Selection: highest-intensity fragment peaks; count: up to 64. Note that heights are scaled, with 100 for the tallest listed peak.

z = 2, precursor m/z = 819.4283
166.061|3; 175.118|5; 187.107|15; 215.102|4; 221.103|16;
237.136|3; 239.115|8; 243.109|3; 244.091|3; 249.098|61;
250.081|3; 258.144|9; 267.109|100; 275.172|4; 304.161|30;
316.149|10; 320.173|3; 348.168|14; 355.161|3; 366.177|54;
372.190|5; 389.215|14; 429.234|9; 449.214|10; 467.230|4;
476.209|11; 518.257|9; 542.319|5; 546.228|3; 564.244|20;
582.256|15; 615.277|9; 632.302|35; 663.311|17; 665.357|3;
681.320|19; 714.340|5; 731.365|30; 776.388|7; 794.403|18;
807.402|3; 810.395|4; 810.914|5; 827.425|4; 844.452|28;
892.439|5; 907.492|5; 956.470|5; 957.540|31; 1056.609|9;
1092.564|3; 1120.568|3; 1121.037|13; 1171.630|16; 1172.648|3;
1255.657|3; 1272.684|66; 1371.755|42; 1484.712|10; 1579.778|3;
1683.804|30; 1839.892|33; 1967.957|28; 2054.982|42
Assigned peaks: 267.109 [b2] | 1272.684 [y11] | 249.098 [b2-H2O] | 366.177 [b3] | 1371.755 [y12] | 632.302 [y5] | 957.540 [y8] | 731.365 [y6] | 844.452 [y7] | 564.244 [b5-H2O] | 681.320 [b6] | 794.403 [b7] | 663.311 [b6-H2O] | 1171.630 [y10] | 582.256 [b5] | 187.107 [internal DV-CO] | 348.168 [b3-H2O] | 389.215 [y3] | 449.214 [b4-H2O] | 316.149 [internal VTD] | 518.257 [y4] | 615.277 [y5-NH3] | 258.144 [y2-NH3] | 429.234 [internal TDVI] | 1056.609 [y9] | 239.115 [a2] | 776.388 [b7-H2O] | 372.190 [y3-NH3] | 714.340 [y6-NH3] | 810.914 [parent-NH3^2] | 907.492 [b8] | 215.102 [internal DV] | 275.172 [y2] | 467.230 [b4] | 827.425 [y7-NH3] | 1255.657 [y11-NH3] | 244.091 [internal NE] | 237.136 [internal HV] | 243.109 [internal NQ]
Hits:
1. EHVTDVIIVNENQK	high
Mods: none
Formula: C70H116N20O25
Theoretical neutral mass: 1636.8420 Da
Precursor mass error: -0.0 ppm
Intensity explained: 73%
Bonds covered: 11 of 13
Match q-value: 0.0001
Species: Trichoplusia ni
Neutral mass: 1636.842 Da
Residues the ladder does not order: E1-H2, Q13-K14

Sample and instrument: Species in the dataset: Spodoptera frugiperda and Trichoplusia ni. Conditions of this sample: strain: High Five; material: cells; extract: tryptic peptides, high pH reversed-phase prefractionated; method: MaxQuant Andromeda peak list, HCD FTMS. Cleavage enzyme: trypsin. Where isotope peaks gave a fragment's charge, it was converted to its singly charged m/z.